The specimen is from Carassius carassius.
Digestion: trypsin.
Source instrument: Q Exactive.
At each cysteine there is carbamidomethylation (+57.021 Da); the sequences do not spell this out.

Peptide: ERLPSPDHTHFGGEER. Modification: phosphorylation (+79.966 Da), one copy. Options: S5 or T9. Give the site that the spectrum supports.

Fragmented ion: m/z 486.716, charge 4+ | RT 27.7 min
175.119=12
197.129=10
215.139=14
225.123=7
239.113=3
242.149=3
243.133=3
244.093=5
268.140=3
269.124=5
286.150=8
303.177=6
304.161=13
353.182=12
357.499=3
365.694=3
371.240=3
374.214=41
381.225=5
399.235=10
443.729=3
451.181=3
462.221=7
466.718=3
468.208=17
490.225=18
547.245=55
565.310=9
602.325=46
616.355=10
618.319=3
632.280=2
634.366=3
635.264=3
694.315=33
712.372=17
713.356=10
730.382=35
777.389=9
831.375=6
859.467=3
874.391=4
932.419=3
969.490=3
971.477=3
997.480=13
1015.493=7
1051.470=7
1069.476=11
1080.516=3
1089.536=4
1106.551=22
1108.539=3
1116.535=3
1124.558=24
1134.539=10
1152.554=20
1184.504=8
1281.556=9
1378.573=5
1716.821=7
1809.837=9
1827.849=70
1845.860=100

Assigned site S5: ERLPS[Phospho]PDHTHFGGEER. Compatible with y_9 at 1069.476, y_10 at 1184.504 and y_11 at 1281.556: S5. Not compatible: T9.

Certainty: very high
Annotated peaks: 175.119 = y_1 +R; 304.161 = y_2 +E; 490.225 = y_4 +GE; 547.245 = y_5 +G; 694.315 = y_6 +F; 831.375 = y_7 +H; 932.419 = y_8 +T; 466.718 = y_8++; 1069.476 = y_9 +H; 1184.504 = y_10 +D; 1281.556 = y_11 +P; 286.150 = b_2 +ER; 399.235 = b_3 +L; 1051.470 = y_9-H2O; 632.280 = y_11-H2O++; 1716.821 = y_15-H3PO4; 268.140 = b_2-H2O; 269.124 = b_2-NH3; 381.225 = b_3-H2O; 565.310 = b_5-H3PO4; 777.389 = b_7-H3PO4; 1015.493 = b_9-H3PO4; 1152.554 = b_10-H3PO4; 371.240 = a_3; 462.221 = precursor-H3PO4++++; 244.093 = GGE internal